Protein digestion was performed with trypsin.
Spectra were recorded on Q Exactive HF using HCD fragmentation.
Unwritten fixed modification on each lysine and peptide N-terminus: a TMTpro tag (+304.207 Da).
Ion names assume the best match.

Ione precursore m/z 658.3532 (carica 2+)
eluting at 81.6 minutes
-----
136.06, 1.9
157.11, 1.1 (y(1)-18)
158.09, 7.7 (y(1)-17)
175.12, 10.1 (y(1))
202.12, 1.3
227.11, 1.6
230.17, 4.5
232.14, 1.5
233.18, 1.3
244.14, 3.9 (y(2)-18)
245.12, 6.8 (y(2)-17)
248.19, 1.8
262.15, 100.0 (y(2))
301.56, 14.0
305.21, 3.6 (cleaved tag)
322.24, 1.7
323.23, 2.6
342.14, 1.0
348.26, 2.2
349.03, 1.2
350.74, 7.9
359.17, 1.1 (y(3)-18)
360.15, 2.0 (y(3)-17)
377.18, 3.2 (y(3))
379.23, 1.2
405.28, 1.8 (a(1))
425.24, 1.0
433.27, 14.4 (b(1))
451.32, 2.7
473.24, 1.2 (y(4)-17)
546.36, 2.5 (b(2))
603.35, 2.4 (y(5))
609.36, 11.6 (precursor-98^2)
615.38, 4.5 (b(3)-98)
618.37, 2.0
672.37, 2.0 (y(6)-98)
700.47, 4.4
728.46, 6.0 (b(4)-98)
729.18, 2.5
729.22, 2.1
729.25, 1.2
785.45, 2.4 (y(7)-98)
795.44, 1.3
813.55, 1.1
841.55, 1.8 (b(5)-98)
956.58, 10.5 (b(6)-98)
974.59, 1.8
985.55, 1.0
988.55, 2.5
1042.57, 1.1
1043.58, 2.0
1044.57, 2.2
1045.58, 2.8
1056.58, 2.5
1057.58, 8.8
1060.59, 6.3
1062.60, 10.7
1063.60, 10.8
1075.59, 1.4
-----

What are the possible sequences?
- QLS[+79.9663]LLDSR: 99%